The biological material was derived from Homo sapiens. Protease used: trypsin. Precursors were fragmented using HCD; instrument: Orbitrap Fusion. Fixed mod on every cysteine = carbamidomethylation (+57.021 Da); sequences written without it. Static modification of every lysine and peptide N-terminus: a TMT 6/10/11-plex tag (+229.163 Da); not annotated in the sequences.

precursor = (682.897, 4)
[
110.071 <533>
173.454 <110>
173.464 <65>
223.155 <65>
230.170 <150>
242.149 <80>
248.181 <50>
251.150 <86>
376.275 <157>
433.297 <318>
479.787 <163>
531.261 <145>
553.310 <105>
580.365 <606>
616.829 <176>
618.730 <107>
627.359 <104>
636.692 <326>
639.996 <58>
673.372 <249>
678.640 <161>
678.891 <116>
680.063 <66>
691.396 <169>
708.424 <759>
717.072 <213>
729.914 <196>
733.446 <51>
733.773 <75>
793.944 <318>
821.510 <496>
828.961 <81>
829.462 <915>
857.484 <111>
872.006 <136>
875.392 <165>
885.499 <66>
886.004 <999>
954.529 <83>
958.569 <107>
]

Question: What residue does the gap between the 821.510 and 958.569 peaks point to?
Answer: Measured gap 137.059 versus residue mass 137.059: a match to histidine (H).

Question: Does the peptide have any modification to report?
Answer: No.

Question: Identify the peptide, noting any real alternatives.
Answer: DADTQDKILQALHLQFGK [almost certain, 99%]

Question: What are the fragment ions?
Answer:
110.071  H immonium
223.155  LH-CO internal
230.170  cleaved tag
242.149  LQ internal
251.150  LH internal
376.275  y1
433.297  y2
479.787  y6²⁺
531.261  b3
580.365  y3
616.829  b7²⁺
618.730  y12³⁺
627.359  y9-NH3²⁺
636.692  b13³⁺
673.372  b8²⁺
678.640  p-NH3⁴⁺
678.891  p-NH3⁴⁺ 13C
691.396  y4-NH3
708.424  y4
717.072  b15³⁺
729.914  b9²⁺
733.446  y15³⁺
793.944  b10²⁺
821.510  y5
829.462  b11²⁺
875.392  b6
886.004  b12²⁺
954.529  b13²⁺
958.569  y6

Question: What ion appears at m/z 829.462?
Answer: m/z 829.462 is due to b11²⁺, that is, the first 11 residues (DADTQDKILQA), charge 2+.

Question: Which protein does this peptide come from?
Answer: Bifunctional UDP-N-acetylglucosamine 2-epimerase/N-acetylmannosamine kinase (GNE, Q9Y223), residues 336 to 353.